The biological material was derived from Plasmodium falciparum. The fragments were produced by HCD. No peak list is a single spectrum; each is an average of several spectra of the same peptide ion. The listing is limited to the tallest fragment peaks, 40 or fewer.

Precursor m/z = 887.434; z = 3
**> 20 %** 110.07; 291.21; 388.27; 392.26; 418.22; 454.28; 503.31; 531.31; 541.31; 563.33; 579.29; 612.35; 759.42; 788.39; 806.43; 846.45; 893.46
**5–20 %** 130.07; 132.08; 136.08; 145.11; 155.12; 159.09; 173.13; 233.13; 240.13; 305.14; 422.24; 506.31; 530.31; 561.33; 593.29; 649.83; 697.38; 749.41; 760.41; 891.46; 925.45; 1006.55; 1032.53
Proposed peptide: [+144.1021]-C[+57.0215]LLPC[+57.0215]HPYLNSEWSFASYK[+144.1021], 0.99
Modifications: an iTRAQ 4-plex tag on the N-terminus, carbamidomethylation on C1, carbamidomethylation on C5 and an iTRAQ 4-plex tag on K19; Calculated mass: 2659.2807 Da; Share of listed intensity explained: 58%
Interpreted peaks: {"291.21": "y1", "454.28": "y2", "541.31": "y3", "612.35": "y4", "759.42": "y5", "846.45": "y6", "1032.53": "y7", "305.14": "b1", "418.22": "b2", "531.31": "b3", "788.39": "b5", "925.45": "b6", "593.29": "b8++", "649.83": "b9++", "503.31": "a3", "760.41": "a5", "110.07": "immonium H", "136.08": "immonium Y", "159.09": "immonium W", "145.11": "intact tag"}